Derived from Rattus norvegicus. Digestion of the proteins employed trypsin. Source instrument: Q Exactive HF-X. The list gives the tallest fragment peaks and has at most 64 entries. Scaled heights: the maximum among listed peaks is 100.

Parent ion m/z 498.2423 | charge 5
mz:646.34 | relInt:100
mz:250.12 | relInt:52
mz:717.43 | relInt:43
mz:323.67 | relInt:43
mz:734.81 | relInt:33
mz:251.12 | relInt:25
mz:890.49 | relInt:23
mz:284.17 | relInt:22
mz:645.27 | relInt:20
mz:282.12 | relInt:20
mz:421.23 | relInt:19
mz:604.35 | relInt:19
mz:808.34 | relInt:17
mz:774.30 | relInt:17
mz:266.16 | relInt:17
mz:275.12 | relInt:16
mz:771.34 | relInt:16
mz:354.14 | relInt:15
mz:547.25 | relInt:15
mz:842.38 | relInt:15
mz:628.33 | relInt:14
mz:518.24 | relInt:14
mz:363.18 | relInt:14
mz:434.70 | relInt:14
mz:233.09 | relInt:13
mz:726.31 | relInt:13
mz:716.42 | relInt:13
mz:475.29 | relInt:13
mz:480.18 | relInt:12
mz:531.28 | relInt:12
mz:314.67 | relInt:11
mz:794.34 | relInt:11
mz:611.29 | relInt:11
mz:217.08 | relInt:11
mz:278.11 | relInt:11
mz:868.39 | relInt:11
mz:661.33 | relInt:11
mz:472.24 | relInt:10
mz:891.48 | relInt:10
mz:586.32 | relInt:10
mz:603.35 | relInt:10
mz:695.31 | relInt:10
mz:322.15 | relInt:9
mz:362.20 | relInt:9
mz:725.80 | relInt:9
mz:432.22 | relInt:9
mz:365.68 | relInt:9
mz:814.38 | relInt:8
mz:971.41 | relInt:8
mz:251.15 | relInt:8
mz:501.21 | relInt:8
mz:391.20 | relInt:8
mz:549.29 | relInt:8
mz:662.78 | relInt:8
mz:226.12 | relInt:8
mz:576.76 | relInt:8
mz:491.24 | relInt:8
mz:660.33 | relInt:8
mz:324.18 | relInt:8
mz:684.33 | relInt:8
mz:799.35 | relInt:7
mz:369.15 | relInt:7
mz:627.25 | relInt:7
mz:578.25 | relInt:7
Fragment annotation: y2+ 284.17 | y3+ 421.23 | y4+ 549.29 | y5+ 646.34 | y5++ 323.67 | b6+ 611.29 | y2-H2O+ 266.16 | y4-H2O+ 531.28 | internal SGH 282.12 | internal HSE 354.14 | internal SGHS 369.15 | internal HSEF 501.21
Candidate: LSGHSEFEAGNVHTDFIPQHHK (confidence 60%)